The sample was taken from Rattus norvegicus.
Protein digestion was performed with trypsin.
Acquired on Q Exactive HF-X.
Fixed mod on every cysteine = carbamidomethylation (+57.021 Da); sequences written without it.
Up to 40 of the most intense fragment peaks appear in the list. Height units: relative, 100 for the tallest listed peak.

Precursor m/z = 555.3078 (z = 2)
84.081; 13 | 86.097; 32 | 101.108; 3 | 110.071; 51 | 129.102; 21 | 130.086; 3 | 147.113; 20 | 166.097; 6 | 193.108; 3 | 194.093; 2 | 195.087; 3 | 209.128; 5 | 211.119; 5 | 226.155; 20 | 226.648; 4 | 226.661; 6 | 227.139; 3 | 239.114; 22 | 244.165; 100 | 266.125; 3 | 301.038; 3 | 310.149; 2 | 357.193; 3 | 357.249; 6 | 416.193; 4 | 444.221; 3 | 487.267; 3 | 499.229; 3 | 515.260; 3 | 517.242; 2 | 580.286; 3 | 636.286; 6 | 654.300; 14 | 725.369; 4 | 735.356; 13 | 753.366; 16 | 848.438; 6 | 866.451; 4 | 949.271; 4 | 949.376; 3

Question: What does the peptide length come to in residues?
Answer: Its length is 10 residues.

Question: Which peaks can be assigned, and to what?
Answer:
y1+	147.113
y2+	244.165
y3+	357.249
b2+	239.114
b3+	310.149
b6+	654.300
b7+	753.366
b8+	866.451
y1-H2O+	129.102
y1-NH3+	130.086
y2-H2O+	226.155
y2-NH3+	227.139
b6-H2O+	636.286
b7-H2O+	735.356
b8-H2O+	848.438
a2+	211.119
a7+	725.369
int(WAV)	357.193
int(ASWA)	416.193
int(SWAV)	444.221
immonium K-NH3	84.081
immonium L/I	86.097
immonium K	101.108
immonium H	110.071

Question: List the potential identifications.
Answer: HTASWAVIPK
Estimated confidence: very high
Competing matches: none close

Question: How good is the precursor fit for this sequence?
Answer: Error -1.7 ppm vs. calculated m/z 555.3087.

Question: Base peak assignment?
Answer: mz=244.165; ion=y2+; description=the last 2 residues (PK), charge 1+

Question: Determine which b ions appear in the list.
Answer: b2, b3, b6, b7 and b8.

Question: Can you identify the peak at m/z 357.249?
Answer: m/z: 357.249 | Ion: y3+ | Description: the last 3 residues (IPK), charge 1+